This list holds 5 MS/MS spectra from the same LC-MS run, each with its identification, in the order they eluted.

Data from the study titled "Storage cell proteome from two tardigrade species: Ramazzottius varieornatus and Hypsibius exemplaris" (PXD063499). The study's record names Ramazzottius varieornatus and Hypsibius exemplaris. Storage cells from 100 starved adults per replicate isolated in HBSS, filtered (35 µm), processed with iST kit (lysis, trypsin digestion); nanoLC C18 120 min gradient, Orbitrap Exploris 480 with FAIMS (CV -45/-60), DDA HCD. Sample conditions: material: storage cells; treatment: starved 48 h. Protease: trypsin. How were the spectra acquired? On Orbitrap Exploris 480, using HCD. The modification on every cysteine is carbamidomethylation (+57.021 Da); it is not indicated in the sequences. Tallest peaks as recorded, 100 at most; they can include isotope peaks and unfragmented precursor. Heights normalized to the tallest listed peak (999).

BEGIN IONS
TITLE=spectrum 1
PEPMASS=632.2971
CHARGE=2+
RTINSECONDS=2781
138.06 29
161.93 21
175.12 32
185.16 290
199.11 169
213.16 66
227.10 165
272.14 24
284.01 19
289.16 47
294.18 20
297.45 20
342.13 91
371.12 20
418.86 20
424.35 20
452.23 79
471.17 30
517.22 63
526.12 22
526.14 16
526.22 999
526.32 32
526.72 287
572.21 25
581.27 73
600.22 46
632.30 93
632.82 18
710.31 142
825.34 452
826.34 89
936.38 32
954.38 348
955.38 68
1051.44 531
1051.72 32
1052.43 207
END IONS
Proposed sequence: LVPEDEEYGGR
Confidence in the match: 0.99
Other contenders: none
Precursor error: +1.4 ppm; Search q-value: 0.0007; From protein: EGF-like domain-containing protein (RvY_15739-1, A0A1D1W3T6); Taxon: Ramazzottius varieornatus
Labelled peaks: y1 = 175.12 | a2 = 185.16 | internal PE-CO = 199.11 | b2 = 213.16 | internal PE = 227.10 | y3-NH3 = 272.14 | y3 = 289.16 | internal PED = 342.13 | y4 = 452.23 | internal PEDE = 471.17 | y9-H2O++ = 517.22 | y9++ = 526.22 | y9++ M+1 = 526.72 | y5 = 581.27 | internal PEDEE = 600.22 | prec++ = 632.30 | y6 = 710.31 | y7 = 825.34 | y7 M+1 = 826.34 | y8-H2O = 936.38 | y8 = 954.38 | y8 M+1 = 955.38 | y9 = 1051.44 | y9 M+1 = 1052.43

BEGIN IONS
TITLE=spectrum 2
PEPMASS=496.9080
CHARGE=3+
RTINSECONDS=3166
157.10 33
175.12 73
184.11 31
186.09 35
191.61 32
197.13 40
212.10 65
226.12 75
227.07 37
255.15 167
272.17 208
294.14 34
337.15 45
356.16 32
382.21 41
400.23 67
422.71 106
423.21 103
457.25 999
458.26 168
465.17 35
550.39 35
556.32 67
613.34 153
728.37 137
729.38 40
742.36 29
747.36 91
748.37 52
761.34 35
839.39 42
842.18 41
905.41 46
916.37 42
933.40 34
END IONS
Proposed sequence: LGPNSYEDGVGQPR
Confidence in the match: 0.99
Other contenders: none
Precursor error: +1.1 ppm; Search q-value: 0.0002; From protein: Chorion peroxidase (RvY_08671-1, A0A1D1V6M2); Taxon: Ramazzottius varieornatus
Labelled peaks: internal GV = 157.10 | y1 = 175.12 | internal PN-CO = 184.11 | internal GQ = 186.09 | internal PN = 212.10 | internal QP = 226.12 | y2-NH3 = 255.15 | y2 = 272.17 | internal GPNS = 356.16 | b4 = 382.21 | y3 = 400.23 | y4 = 457.25 | y4 M+1 = 458.26 | y5 = 556.32 | y6 = 613.34 | y7 = 728.37 | y7 M+1 = 729.38 | b7 = 761.34 | b9-NH3 = 916.37 | b9 = 933.40

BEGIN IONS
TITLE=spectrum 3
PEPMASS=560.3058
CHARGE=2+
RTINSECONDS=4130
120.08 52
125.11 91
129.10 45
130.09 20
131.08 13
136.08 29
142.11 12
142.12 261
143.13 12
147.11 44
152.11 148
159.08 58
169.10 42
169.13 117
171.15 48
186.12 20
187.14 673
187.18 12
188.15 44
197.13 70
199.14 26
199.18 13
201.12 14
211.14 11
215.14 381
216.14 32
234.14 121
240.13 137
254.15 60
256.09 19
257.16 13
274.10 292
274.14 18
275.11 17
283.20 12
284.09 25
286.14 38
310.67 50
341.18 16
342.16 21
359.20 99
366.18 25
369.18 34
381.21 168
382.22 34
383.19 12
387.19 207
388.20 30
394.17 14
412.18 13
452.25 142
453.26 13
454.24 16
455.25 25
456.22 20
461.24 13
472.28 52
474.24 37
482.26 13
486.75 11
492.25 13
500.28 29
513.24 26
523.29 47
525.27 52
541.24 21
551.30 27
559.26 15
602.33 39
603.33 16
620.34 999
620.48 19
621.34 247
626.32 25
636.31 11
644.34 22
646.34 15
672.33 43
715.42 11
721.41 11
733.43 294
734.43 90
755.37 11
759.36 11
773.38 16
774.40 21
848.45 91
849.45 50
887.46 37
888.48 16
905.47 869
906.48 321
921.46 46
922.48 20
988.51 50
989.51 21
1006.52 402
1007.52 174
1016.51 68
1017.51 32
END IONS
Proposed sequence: LTGDLPAAFSK
Confidence in the match: 0.99
Other contenders: none
Precursor error: -0.1 ppm; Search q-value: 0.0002; From protein: Vitellogenin (RvY_01318-1, A0A1D1UN12); Taxon: Ramazzottius varieornatus
Labelled peaks: imm F = 120.08 | y1-H2O = 129.10 | y1-NH3 = 130.09 | internal TG-CO = 131.08 | y1 = 147.11 | internal TG = 159.08 | internal PA = 169.10 | a2 = 187.14 | a2 M+1 = 188.15 | b2-H2O = 197.13 | internal LP = 211.14 | b2 = 215.14 | y2 = 234.14 | internal PAA = 240.13 | b3-H2O = 254.15 | internal TGD-H2O = 256.09 | internal TGD = 274.10 | internal TGD M+1 = 275.11 | internal GDL = 286.14 | y6++ = 310.67 | b4-H2O = 369.18 | y3 = 381.21 | y3 M+1 = 382.22 | b4 = 387.19 | b4 M+1 = 388.20 | y4 = 452.25 | y4 M+1 = 453.26 | a5 = 472.28 | internal PAAFS = 474.24 | b5-H2O = 482.26 | b5 = 500.28 | y5 = 523.29 | prec-H2O++ = 551.30 | y6-H2O = 602.33 | y6 = 620.34 | y6 M+1 = 621.34 | y7-H2O = 715.42 | y7 = 733.43 | y7 M+1 = 734.43 | y8 = 848.45 | y8 M+1 = 849.45 | y9-H2O = 887.46 | y9 = 905.47 | y9 M+1 = 906.48 | y10-H2O = 988.51 | y10-H2O M+1 = 989.51 | y10 = 1006.52 | y10 M+1 = 1007.52

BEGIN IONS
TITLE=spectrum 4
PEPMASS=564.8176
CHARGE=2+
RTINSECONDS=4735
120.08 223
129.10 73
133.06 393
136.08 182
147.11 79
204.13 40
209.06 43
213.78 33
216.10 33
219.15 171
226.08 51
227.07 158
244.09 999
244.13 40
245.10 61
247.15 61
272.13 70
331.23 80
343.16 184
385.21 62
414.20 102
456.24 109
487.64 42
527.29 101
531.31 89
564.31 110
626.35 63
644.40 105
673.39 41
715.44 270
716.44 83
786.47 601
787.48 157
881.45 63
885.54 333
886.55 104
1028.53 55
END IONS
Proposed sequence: DQVAAIAEAIK
Confidence in the match: 0.99
Other contenders: none
Precursor error: +1.8 ppm; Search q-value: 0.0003; From protein: UDP-glucuronosyltransferase (RvY_10536-1, A0A1D1VF61); Taxon: Ramazzottius varieornatus
Labelled peaks: y1-H2O = 129.10 | y1 = 147.11 | a2 = 216.10 | b2-H2O = 226.08 | b2-NH3 = 227.07 | b2 = 244.09 | b2 M+1 = 245.10 | internal AEA = 272.13 | y3 = 331.23 | b3 = 343.16 | internal AIAE = 385.21 | b4 = 414.20 | y5 = 531.31 | y6 = 644.40 | y7 = 715.44 | y7 M+1 = 716.44 | y8 = 786.47 | y8 M+1 = 787.48 | y9 = 885.54 | y9 M+1 = 886.55

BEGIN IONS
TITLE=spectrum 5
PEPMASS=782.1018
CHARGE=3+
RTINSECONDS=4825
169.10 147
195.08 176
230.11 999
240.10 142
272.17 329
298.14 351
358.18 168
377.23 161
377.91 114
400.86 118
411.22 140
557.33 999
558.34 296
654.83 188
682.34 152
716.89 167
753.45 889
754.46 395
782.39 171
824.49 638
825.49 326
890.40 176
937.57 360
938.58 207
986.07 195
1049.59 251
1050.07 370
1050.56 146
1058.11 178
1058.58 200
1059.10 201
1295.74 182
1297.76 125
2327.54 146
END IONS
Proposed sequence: TQQQVLLTHGDSVIAPVPAELK
Confidence in the match: 0.90
Other contenders: none
Precursor error: +1.6 ppm; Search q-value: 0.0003; From protein: GMP synthase (glutamine-hydrolyzing) (RvY_11358-1, A0A1D1VFV8); Taxon: Ramazzottius varieornatus
Labelled peaks: internal AP = 169.10 | b2 = 230.11 | internal PAE = 298.14 | b3 = 358.18 | y7++ = 377.23 | internal PAEL = 411.22 | y5 = 557.33 | y5 M+1 = 558.34 | b12++ = 654.83 | y14++ = 716.89 | y7 = 753.45 | y7 M+1 = 754.46 | y8 = 824.49 | y8 M+1 = 825.49 | y9 = 937.57 | y9 M+1 = 938.58 | b9 = 1049.59 | y20++ = 1058.11 | y13 = 1295.74